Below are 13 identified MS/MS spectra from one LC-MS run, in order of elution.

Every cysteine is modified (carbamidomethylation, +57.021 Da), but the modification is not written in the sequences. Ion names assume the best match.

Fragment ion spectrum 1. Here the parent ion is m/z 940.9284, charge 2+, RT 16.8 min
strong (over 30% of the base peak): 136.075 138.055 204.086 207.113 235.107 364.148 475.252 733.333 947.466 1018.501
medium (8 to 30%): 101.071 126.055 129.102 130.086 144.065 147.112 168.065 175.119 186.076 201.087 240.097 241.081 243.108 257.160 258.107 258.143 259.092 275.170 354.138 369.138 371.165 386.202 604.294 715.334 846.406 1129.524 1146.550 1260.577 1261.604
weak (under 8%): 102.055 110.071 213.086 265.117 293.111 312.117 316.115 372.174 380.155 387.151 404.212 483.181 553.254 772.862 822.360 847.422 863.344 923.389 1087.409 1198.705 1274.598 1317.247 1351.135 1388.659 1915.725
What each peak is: 147.112 -> y1, 275.170 -> y2, 404.212 -> y3, 475.252 -> y4, 604.294 -> y5, 733.333 -> y6, 846.406 -> y7, 947.466 -> y8, 1018.501 -> y9, 1146.550 -> y10, 1388.659 -> y12, 235.107 -> b2, 364.148 -> b3, 863.344 -> b7, 129.102 -> y1-H2O, 130.086 -> y1-NH3, 257.160 -> y2-H2O, 258.143 -> y2-NH3, 386.202 -> y3-H2O, 1129.524 -> y10-NH3, 207.113 -> a2, 201.087 -> internal EA, 240.097 -> internal EQ-H2O, 241.081 -> internal EE-H2O, 243.108 -> internal QN, 258.107 -> internal EQ, 259.092 -> internal EE, 265.117 -> internal YE-CO, 293.111 -> internal YE, 369.138 -> internal EEQ-H2O, 371.165 -> internal QNQ, 372.174 -> internal LEE, 387.151 -> internal EEQ, 101.071 -> imm. Q, 102.055 -> imm. E, 136.075 -> imm. Y
Peptide matches: {"AYEEQNQATLEEAEQK": 0.99}
Monoisotopic mass: 1879.8436 Da
Error: -0.7 ppm
Order taken from the database: A1-Y2, Q5-N6

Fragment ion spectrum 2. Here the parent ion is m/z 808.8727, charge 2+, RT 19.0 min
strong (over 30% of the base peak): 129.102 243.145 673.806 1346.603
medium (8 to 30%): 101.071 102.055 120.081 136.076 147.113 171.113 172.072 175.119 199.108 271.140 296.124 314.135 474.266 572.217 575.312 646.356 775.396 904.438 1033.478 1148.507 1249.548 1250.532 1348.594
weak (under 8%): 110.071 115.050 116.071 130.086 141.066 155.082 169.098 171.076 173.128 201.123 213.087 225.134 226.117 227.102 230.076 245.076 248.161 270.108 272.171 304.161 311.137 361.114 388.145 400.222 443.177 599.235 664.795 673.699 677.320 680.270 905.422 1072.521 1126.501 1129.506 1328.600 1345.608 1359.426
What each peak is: 175.119 -> y1, 304.161 -> y2, 474.266 -> y4, 575.312 -> y5, 646.356 -> y6, 775.396 -> y7, 904.438 -> y8, 1033.478 -> y9, 1148.507 -> y10, 1249.548 -> y11, 1346.603 -> y12, 673.806 -> y12^2, 115.050 -> b2, 172.072 -> b3, 271.140 -> b4, 400.222 -> y3-NH3, 1328.600 -> y12-H2O, 664.795 -> y12-H2O^2, 243.145 -> a4, 171.113 -> internal GL, 199.108 -> internal PT, 245.076 -> internal DE, 296.124 -> internal PTD-H2O, 314.135 -> internal PTD, 443.177 -> internal PTDE, 572.217 -> internal PTDEE, 102.055 -> imm. E
Peptide matches: {"GGGVPTDEEQ[Deamidated]ATGLER": 0.99}
Monoisotopic mass: 1615.7326 Da
Error: -1.1 ppm
Organism: Homo sapiens
Order taken from the database: G13-L14

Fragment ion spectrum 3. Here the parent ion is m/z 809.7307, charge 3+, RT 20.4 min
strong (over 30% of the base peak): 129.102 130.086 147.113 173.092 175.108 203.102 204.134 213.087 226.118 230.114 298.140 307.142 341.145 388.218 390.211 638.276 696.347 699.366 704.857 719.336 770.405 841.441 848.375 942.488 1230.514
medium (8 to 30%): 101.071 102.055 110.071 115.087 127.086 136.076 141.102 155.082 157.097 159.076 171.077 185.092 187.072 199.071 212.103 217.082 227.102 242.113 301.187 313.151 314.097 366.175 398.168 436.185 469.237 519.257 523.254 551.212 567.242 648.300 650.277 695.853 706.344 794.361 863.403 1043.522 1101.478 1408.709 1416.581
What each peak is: 147.113 -> y1, 301.187 -> y3, 388.218 -> y4, 699.366 -> y7, 770.405 -> y8, 841.441 -> y9, 942.488 -> y10, 1408.709 -> y15, 704.857 -> y15^2, 157.097 -> b2, 794.361 -> b8, 130.086 -> y1-NH3, 695.853 -> y15-H2O^2, 696.347 -> y15-NH3^2, 129.102 -> a2, 242.113 -> internal SGP, 298.140 -> internal PEA, 313.151 -> internal PNT, 341.145 -> internal PDQ, 366.175 -> internal PGPN, 523.254 -> internal PEAPQ, 567.242 -> internal PDQPE, 638.276 -> internal PDQPEA, 101.071 -> imm. Q, 102.055 -> imm. E
Peptide matches: {"GVPDQPEAPQPGPNTTAAPVDSGPK": 0.90}
Monoisotopic mass: 2426.1714 Da
Error: -0.5 ppm
Organism: Homo sapiens
Order taken from the database: G1-V2, P3-A8, P9-Q10, P11-T15, P19-D21, G23-P24

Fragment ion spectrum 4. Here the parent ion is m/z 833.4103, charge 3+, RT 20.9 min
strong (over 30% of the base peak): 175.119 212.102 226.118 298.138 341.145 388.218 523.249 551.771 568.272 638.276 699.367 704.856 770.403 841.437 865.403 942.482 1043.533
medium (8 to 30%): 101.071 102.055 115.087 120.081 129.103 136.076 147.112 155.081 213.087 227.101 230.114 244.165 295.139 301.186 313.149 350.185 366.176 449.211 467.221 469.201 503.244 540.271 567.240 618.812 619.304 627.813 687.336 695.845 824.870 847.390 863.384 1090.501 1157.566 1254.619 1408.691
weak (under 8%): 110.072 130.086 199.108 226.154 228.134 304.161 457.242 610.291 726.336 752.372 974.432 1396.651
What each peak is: 147.112 -> y1, 244.165 -> y2, 301.186 -> y3, 388.218 -> y4, 503.244 -> y5, 699.367 -> y7, 350.185 -> y7^2, 770.403 -> y8, 841.437 -> y9, 942.482 -> y10, 1043.533 -> y11, 1157.566 -> y12, 1254.619 -> y13, 627.813 -> y13^2, 1408.691 -> y15, 704.856 -> y15^2, 228.134 -> b3, 568.272 -> b6, 865.403 -> b9, 1090.501 -> b11, 129.103 -> y1-H2O, 130.086 -> y1-NH3, 226.154 -> y2-H2O, 618.812 -> y13-H2O^2, 619.304 -> y13-NH3^2, 695.845 -> y15-H2O^2, 847.390 -> b9-H2O, 101.071 -> a2, 155.081 -> internal PG, 199.108 -> internal PE-CO, 212.102 -> internal PN, 213.087 -> internal PD, 226.118 -> internal QP, 227.101 -> internal PE, 295.139 -> internal PNT-H2O, 298.138 -> internal PEA, 313.149 -> internal PNT, 341.145 -> internal PDQ, 366.176 -> internal PGPN, 467.221 -> internal PGPNT, 523.249 -> internal PEAPQ, 567.240 -> internal PDQPE, 638.276 -> internal PDQPEA, 102.055 -> imm. E
Peptide matches: {"AGVPDQPEAPQPGPNTTAAPVDSGPK": 0.99}
Monoisotopic mass: 2497.2085 Da
Error: +0.2 ppm
Organism: Homo sapiens
Order taken from the database: A1-V3, P4-Q6, P7-A9, P10-Q11, P12-G13, P20-V21

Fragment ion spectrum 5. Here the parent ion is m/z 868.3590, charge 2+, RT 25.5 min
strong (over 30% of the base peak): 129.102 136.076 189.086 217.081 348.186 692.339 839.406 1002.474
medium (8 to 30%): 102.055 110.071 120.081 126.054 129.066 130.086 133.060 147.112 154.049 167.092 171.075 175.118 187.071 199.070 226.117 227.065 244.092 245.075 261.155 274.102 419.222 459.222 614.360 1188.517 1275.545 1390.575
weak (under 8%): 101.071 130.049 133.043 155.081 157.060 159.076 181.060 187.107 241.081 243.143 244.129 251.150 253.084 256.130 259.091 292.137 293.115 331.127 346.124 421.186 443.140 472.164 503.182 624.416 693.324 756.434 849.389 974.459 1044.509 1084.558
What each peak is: 147.112 -> y1, 261.155 -> y2, 348.186 -> y3, 419.222 -> y4, 692.339 -> y6, 839.406 -> y7, 1002.474 -> y8, 1188.517 -> y10, 1275.545 -> y11, 1390.575 -> y12, 217.081 -> b2, 346.124 -> b3, 129.102 -> y1-H2O, 130.086 -> y1-NH3, 243.143 -> y2-H2O, 244.129 -> y2-NH3, 199.070 -> b2-H2O, 443.140 -> b4-H2O, 189.086 -> a2, 159.076 -> internal AS, 187.071 -> internal GE, 227.065 -> internal ED-H2O, 241.081 -> internal EE-H2O, 245.075 -> internal ED, 259.091 -> internal EE, 274.102 -> internal SGE, 293.115 -> internal EY, 421.186 -> internal FCL, 102.055 -> imm. E, 120.081 -> imm. F, 133.043 -> imm. C(cam), 136.076 -> imm. Y
Peptide matches: {"SEEDSGEYFCLASNK": 0.99}
Monoisotopic mass: 1734.7043 Da
Error: -0.5 ppm
Organism: Homo sapiens
Order taken from the database: S1-E2, G6-E7, C10-L11

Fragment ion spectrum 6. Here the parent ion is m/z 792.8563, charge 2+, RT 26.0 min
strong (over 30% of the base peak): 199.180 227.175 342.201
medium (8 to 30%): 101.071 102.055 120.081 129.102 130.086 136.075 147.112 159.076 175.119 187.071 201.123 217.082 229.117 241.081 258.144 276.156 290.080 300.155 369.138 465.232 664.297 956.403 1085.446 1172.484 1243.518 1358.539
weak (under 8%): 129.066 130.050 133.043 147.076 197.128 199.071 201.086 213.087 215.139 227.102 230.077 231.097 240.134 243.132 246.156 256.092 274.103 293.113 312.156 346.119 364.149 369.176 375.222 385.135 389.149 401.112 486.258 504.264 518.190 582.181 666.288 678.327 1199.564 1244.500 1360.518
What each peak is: 147.112 -> y1, 276.156 -> y2, 375.222 -> y3, 504.264 -> y4, 664.297 -> y5, 956.403 -> y7, 1085.446 -> y8, 1172.484 -> y9, 1243.518 -> y10, 1358.539 -> y11, 227.175 -> b2, 342.201 -> b3, 129.102 -> y1-H2O, 130.086 -> y1-NH3, 258.144 -> y2-H2O, 486.258 -> y4-H2O, 199.180 -> a2, 159.076 -> internal AS, 187.071 -> internal DA, 199.071 -> internal SE-H2O, 201.123 -> internal LD-CO, 217.082 -> internal SE, 229.117 -> internal LD, 256.092 -> internal DAS-H2O, 274.103 -> internal DAS, 290.080 -> internal EC, 293.113 -> internal EY, 300.155 -> internal LDA, 389.149 -> internal CEV, 518.190 -> internal ECEV, 102.055 -> imm. E, 133.043 -> imm. C(cam), 136.075 -> imm. Y
Peptide matches: {"LLDASEYECEVEK": 0.99}
Monoisotopic mass: 1583.7025 Da
Error: -2.8 ppm
Organism: Homo sapiens
Order taken from the database: Y7-E8

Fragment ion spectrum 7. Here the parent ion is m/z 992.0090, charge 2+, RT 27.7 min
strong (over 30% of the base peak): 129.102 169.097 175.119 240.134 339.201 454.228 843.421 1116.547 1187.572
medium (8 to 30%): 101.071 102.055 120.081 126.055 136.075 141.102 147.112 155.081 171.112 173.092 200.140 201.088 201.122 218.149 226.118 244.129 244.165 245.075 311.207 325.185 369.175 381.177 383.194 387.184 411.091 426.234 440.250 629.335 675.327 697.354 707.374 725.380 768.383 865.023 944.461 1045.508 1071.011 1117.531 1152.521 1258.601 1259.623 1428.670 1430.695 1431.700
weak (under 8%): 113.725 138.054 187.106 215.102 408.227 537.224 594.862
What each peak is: 147.112 -> y1, 218.149 -> y2, 675.327 -> y7, 843.421 -> y9, 944.461 -> y10, 1045.508 -> y11, 1116.547 -> y12, 1187.572 -> y13, 1430.695 -> y16, 215.102 -> b2, 383.194 -> b4, 454.228 -> b5, 725.380 -> b8, 129.102 -> y1-H2O, 200.140 -> y2-H2O, 201.122 -> y2-NH3, 707.374 -> b8-H2O, 187.106 -> a2, 426.234 -> a5, 226.118 -> internal TAA-H2O, 240.134 -> internal PAA, 244.129 -> internal TAA, 339.201 -> internal VPAA, 369.175 -> internal PAAE, 440.250 -> internal PAAVT, 102.055 -> imm. E, 1431.700 -> y16 M+1
Peptide matches: {"DVPAAVTAAAATTPAAEDAAAK": 0.99}
Monoisotopic mass: 1981.9956 Da
Error: +3.9 ppm
Organism: Homo sapiens
Order taken from the database: D1-V2, P3-A4, T7-A8, P14-A15, A16-A20

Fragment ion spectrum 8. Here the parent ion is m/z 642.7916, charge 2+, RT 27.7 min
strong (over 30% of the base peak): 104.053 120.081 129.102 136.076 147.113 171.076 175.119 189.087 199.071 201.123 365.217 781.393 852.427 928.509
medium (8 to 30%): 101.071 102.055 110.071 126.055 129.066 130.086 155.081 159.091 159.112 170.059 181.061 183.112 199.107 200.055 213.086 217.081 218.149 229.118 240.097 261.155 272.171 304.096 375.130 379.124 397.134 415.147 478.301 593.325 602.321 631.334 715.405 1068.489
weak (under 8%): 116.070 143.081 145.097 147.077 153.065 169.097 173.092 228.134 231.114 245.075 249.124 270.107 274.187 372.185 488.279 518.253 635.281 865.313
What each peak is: 147.113 -> y1, 218.149 -> y2, 365.217 -> y3, 478.301 -> y4, 593.325 -> y5, 781.393 -> y7, 852.427 -> y8, 217.081 -> b2, 129.102 -> y1-H2O, 130.086 -> y1-NH3, 201.123 -> y2-NH3, 199.071 -> b2-H2O, 415.147 -> b4-H2O, 102.055 -> a1, 189.087 -> a2, 101.071 -> internal AG-CO, 129.066 -> internal AG, 145.097 -> internal TA-CO, 155.081 -> internal TA-H2O, 173.092 -> internal TA, 229.118 -> internal DI, 304.096 -> internal GMD, 375.130 -> internal AGMD, 104.053 -> imm. M, 120.081 -> imm. F
Peptide matches: {"ESN[Deamidated]TAGMDIFAK": 0.99}
Monoisotopic mass: 1283.5704 Da
Error: -1.3 ppm
Organism: Homo sapiens
Order taken from the database: E1-S2, N3-T4, G6-M7

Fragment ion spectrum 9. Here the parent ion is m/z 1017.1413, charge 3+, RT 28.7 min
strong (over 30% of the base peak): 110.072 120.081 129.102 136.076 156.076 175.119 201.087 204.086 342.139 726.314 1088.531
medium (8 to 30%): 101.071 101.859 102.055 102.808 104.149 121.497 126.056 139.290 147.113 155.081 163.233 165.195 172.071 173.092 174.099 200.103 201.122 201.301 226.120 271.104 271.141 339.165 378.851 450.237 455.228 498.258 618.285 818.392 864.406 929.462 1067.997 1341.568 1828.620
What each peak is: 156.076 -> y1, 271.104 -> y2, 342.139 -> y3, 455.228 -> y4, 618.285 -> y5, 818.392 -> y7, 1088.531 -> y10, 201.087 -> b2, 173.092 -> a2, 172.071 -> internal NG, 200.103 -> internal AQ, 201.122 -> internal SL, 271.141 -> internal VNG, 101.071 -> imm. Q, 102.055 -> imm. E, 110.072 -> imm. H, 136.076 -> imm. Y
Peptide matches: {"AEVNGLAAQGKYEGSGEDGGAAAQSLYIAN[Deamidated]H": 0.90}
Monoisotopic mass: 3048.4061 Da
Error: -1.3 ppm
Organism: Homo sapiens
Order taken from the database: A1-E2, V3-A21, A22-Q24, S25-L26

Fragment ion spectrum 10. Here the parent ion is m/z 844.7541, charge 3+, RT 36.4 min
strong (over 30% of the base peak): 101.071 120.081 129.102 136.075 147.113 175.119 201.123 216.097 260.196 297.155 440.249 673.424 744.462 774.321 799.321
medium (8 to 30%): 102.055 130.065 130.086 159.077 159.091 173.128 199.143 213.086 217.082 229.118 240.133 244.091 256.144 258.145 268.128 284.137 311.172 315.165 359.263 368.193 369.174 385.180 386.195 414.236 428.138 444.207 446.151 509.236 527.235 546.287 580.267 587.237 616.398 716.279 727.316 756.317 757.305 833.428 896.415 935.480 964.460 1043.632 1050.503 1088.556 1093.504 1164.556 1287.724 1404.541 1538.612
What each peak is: 147.113 -> y1, 260.196 -> y2, 359.263 -> y3, 616.398 -> y6, 673.424 -> y7, 744.462 -> y8, 1043.632 -> y11, 1287.724 -> y13, 201.123 -> b2, 444.207 -> b4, 774.321 -> b7, 129.102 -> y1-H2O, 130.086 -> y1-NH3, 935.480 -> y18-NH3^2, 311.172 -> b3-H2O, 756.317 -> b7-H2O, 757.305 -> b7-NH3, 173.128 -> a2, 216.097 -> internal GGT, 240.133 -> internal GTV-H2O, 258.145 -> internal GTV, 315.165 -> internal GGTV, 446.151 -> internal SQDD, 101.071 -> imm. Q, 102.055 -> imm. E, 159.091 -> imm. W
Peptide matches: {"LSQDDSQPWTSDETVVAGGTVVLK": 0.90}
Monoisotopic mass: 2531.2391 Da
Error: +0.5 ppm
Organism: Homo sapiens
Order taken from the database: L1-S2, Q3-D4, D5-Q7, P8-S11, D12-E13, T14-V16, G19-V21

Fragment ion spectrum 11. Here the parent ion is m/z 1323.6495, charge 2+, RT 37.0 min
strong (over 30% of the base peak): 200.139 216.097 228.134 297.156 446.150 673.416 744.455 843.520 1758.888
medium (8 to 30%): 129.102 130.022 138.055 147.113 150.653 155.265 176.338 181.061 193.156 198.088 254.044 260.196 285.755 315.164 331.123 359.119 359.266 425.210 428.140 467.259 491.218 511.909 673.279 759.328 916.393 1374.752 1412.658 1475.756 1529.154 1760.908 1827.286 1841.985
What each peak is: 147.113 -> y1, 260.196 -> y2, 359.266 -> y3, 673.416 -> y7, 744.455 -> y8, 843.520 -> y9, 1374.752 -> y14, 228.134 -> b2, 315.164 -> b3, 673.279 -> b6, 129.102 -> y1-H2O, 297.156 -> b3-H2O, 425.210 -> b4-H2O, 200.139 -> a2, 198.088 -> internal SQ-H2O, 216.097 -> internal SQ, 331.123 -> internal SQD, 359.119 -> internal QDD, 446.150 -> internal SQDD
Peptide matches: {"NLSQDDSQPWTSDETVVAGGTVVLK": 0.90}
Monoisotopic mass: 2645.2821 Da
Error: +0.9 ppm
Organism: Homo sapiens
Order taken from the database: N1-L2, Q4-D6, S7-T11, S12-V16, G19-V22

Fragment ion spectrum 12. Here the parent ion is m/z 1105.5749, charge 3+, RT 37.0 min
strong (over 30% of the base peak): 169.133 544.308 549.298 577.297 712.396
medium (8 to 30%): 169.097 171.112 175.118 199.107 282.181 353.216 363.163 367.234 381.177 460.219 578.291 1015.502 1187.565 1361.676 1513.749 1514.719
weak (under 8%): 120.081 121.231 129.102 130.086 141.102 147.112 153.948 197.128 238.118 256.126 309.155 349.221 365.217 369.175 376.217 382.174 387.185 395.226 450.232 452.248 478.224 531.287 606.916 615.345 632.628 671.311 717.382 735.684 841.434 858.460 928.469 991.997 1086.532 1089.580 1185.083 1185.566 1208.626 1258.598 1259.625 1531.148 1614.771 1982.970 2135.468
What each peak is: 147.112 -> y1, 376.217 -> y4, 544.308 -> y6, 615.345 -> y7, 712.396 -> y8, 841.434 -> y9, 928.469 -> y10, 1015.502 -> y11, 1086.532 -> y12, 1513.749 -> y17, 1614.771 -> y18, 1982.970 -> y22, 991.997 -> y22^2, 1185.083 -> y26^2, 129.102 -> y1-H2O, 130.086 -> y1-NH3, 381.177 -> b4-NH3, 478.224 -> b5-NH3, 577.297 -> b6-NH3, 858.460 -> b9-NH3, 238.118 -> internal PAS-H2O, 256.126 -> internal PAS, 282.181 -> internal PAL, 353.216 -> internal PALA, 365.217 -> internal PVPA, 387.185 -> internal PTST, 395.226 -> internal PTPV
Peptide matches: {"QAPTPVPALAPTSTPASITPASATASSEPAPASAAK": 0.90}
Monoisotopic mass: 3313.7042 Da
Error: -0.4 ppm
Organism: Homo sapiens
Order taken from the database: Q1-A10, P11-T14, P15-I18, P20-T24, P31-A32, S33-A35

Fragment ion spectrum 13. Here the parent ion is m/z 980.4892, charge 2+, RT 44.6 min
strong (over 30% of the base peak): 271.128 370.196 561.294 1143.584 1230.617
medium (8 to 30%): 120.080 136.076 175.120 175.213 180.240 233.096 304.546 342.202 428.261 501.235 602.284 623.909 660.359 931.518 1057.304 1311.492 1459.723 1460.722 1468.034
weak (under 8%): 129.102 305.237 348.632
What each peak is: 175.120 -> y1, 561.294 -> y5, 660.359 -> y6, 931.518 -> y9, 1143.584 -> y11, 1230.617 -> y12, 1459.723 -> y14, 271.128 -> b2, 370.196 -> b3, 501.235 -> b4, 602.284 -> b5, 342.202 -> a3, 233.096 -> internal MT, 1460.722 -> y14 M+1
Peptide matches: {"[Acetyl]-DIVMTQSPDSLAVSLGER": 0.99}
Monoisotopic mass: 1958.9619 Da
Error: +1.0 ppm
Organism: Homo sapiens
Order taken from the database: D1-I2, P8-D9, S10-A12, S14-E17

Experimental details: The sample originates from Homo sapiens. Conditions of this sample: run type: fraction series; material: post-mortem brain tissue; clinical group: dementia; fraction: ERLIC fraction 13. Spectra were acquired by HCD fragmentation.